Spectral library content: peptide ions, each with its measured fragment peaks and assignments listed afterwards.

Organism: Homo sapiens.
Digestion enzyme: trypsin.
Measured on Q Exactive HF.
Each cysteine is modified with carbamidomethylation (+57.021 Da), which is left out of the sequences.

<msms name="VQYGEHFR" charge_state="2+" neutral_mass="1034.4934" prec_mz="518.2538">
<mz_values>147.113 149.045 152.123 167.055 175.119 194.082 201.123 209.654 211.108 221.085 223.063 228.134 239.094 281.050 285.134 299.062 318.501 322.187 326.963 341.019 344.974 359.026 415.036 434.869 459.248 459.713 460.204 487.187 490.260 645.303 646.322 671.870 791.355 808.379 809.365 919.419 920.407 936.438</mz_values>
<intensity_values>38 351 31 97 159 57 71 88 108 74 44 185 51 408 37 999 32 72 69 40 241 122 137 41 116 125 168 38 62 221 89 34 53 563 201 67 42 55</intensity_values>
<assignment>"" "" "" "" "y(1)" "" "" "" "b(2)-NH3" "" "" "b(2)" "" "" "" "" "" "y(2)" "" "" "" "" "" "" "y(3)" "y(7)-H2O^2+" "y(7)-NH3^2+" "" "" "y(5)" "" "" "y(6)-NH3" "y(6)" "" "y(7)-NH3" "" "y(7)"</assignment>
</msms>
Match confidence: firm, 99%

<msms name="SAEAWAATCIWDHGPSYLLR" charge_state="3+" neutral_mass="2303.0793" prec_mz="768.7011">
<mz_values>143.118 147.112 155.081 159.076 159.092 168.953 171.113 173.093 174.317 175.120 185.129 186.125 199.180 201.086 201.122 217.134 226.156 227.108 227.178 229.119 237.122 242.722 244.136 244.165 253.088 262.085 288.118 300.156 342.204 357.250 359.149 385.240 404.198 413.243 413.298 440.202 455.280 481.307 498.324 526.330 748.429 758.866 805.445 809.385 844.918 880.427 880.931 919.507 920.495 921.485 942.523 974.466 1022.538 1039.991 1057.524 1058.559 1243.631</mz_values>
<intensity_values>76 100 60 317 172 49 51 55 56 171 66 42 56 89 72 46 108 42 103 69 83 54 62 999 52 105 215 454 118 131 65 441 97 967 72 53 59 64 242 394 91 57 195 109 68 104 136 98 79 59 272 88 58 61 63 94 164</intensity_values>
<assignment>"" "" "" "b(2)" "imm W" "" "" "" "" "y(1)" "" "" "" "" "" "" "" "" "" "" "" "" "" "" "" "" "b(3)" "" "" "" "b(4)" "" "" "" "" "" "" "" "" "" "y(6)" "y(12)^2+" "y(7)" "y(13)^2+" "y(14)^2+" "y(15)^2+" "y(15)^2+ isotope" "" "" "" "y(8)" "" "" "" "y(9)" "" "y(10)"</assignment>
</msms>
Match confidence: firm, 99%